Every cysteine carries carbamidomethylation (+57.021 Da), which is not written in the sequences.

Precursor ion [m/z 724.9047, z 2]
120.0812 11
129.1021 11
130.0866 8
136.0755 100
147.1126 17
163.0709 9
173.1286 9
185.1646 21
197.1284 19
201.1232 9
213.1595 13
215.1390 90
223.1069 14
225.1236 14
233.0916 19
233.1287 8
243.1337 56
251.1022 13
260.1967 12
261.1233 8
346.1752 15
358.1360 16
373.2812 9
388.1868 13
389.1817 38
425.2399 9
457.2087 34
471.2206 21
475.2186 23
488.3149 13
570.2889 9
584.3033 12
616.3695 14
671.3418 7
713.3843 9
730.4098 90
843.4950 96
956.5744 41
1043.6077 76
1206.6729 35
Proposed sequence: ELYSLINQDLLK 99%
Theoretical neutral mass: 1447.7922 Da | Mass error: +1.8 ppm | Explained intensity: 78% | Bonds covered: 9 of 11 | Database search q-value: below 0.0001 | Protein match: Ubiquitin carboxyl-terminal hydrolase (SMACR_06800, A0A8S8ZPZ3) | Species: Sordaria macrospora | Observed mass: 1447.795 Da | Order not fixed by the main ion series: E1-L2, Q8-D9
Annotated peaks:
120.0812 11 ?
129.1021 11 y1-H2O+
130.0866 8 y1-NH3+
136.0755 100 imm Y
147.1126 17 y1+
163.0709 9 ?
173.1286 9 internal-SL-CO
185.1646 21 ?
197.1284 19 ?
201.1232 9 internal-SL
213.1595 13 ?
215.1390 90 a2+
223.1069 14 internal-YS-CO
225.1236 14 b2-H2O+
233.0916 19 internal-YS-H2O
233.1287 8 ?
243.1337 56 b2+
251.1022 13 internal-YS
260.1967 12 y2+
261.1233 8 ?
346.1752 15 ?
358.1360 16 internal-NQD
373.2812 9 y3+
388.1868 13 b3-H2O+
389.1817 38 ?
425.2399 9 ?
457.2087 34 ?
471.2206 21 internal-INQD
475.2186 23 b4-H2O+
488.3149 13 ?
570.2889 9 ?
584.3033 12 ?
616.3695 14 y5+
671.3418 7 ?
713.3843 9 y6-NH3+
730.4098 90 y6+
843.4950 96 y7+
956.5744 41 y8+
1043.6077 76 y9+
1206.6729 35 y10+

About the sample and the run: The sample was prepared from Sordaria macrospora. Recorded for this sample: strain: R19027 (wild type); genotype: wild type; genome: PRJNA391581; material: mycelium; time: 7 days; medium: BMM liquid medium; method: trypsin digestion, pH 8. The proteins had been digested by trypsin.